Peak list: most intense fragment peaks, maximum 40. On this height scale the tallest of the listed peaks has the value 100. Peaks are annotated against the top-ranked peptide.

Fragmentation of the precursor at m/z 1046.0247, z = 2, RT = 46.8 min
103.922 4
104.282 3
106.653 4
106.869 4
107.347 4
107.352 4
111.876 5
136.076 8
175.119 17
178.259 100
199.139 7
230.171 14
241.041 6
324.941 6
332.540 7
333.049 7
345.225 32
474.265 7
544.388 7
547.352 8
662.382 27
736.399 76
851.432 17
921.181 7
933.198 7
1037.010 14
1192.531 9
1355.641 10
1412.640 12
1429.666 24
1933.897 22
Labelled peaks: 136.076 [imm. Y], 175.119 [y1], 345.225 [y3], 474.265 [y4], 547.352 [b2], 662.382 [b3], 736.399 [y6], 851.432 [y7], 1037.010 [parent-H2O++], 1355.641 [b9], 1412.640 [y12-NH3], 1429.666 [y12]
Assignment: NK[TMTpro]DQGTYEDYVEGLR
Reliability: confident, 99%
Not ruled out: nothing close
Calculated mass: 2090.0241 Da | Source protein: Myosin light polypeptide 6 (Myl6, Q60605) | Position in protein: 80-94 | Species: Mus musculus | Precursor neutral mass: 2090.035 Da | Order not fixed by the main ion series: N1-K2, Q4-E8, Y10-V11, G13-L14

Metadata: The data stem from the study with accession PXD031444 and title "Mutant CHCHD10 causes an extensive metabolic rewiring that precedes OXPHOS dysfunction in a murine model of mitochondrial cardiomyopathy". The sample was obtained from Mus musculus. Conditions of this sample: material: heart. For digestion, trypsin was used. Mass spectrometer Orbitrap Fusion Lumos, fragmentation HCD.